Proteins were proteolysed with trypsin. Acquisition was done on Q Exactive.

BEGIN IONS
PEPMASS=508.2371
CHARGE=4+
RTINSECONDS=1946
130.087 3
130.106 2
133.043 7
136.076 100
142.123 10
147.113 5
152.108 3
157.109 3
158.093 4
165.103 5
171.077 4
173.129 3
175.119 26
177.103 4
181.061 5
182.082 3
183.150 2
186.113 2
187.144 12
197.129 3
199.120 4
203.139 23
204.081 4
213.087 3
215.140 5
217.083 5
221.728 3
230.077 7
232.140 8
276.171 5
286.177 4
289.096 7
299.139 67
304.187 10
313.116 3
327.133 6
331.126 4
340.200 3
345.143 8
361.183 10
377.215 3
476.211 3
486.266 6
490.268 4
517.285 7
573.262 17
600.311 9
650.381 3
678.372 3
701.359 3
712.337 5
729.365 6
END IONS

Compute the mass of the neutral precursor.
Using (m/z − 1.00728) × 4, the mass is 2028.919 Da.

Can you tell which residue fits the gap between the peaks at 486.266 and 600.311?
The match is asparagine (N): gap 114.045, residue mass 114.043.

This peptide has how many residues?
Residues: 17.

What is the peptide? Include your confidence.
RITDNM[+15.9949]FC[+57.0215]AGFKPDEGR
Probability correct: 99%
Other candidates: none

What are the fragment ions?
133.04 Imm-C(cam); 157.11 y1-H2O; 158.09 y1-NH3; 175.12 y1; 232.14 y2; 361.18 y3; 476.21 y4; 486.27 b4; 573.26 y5; 600.31 b5; 701.36 y6

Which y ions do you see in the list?
y1, y2, y3, y4, y5 and y6.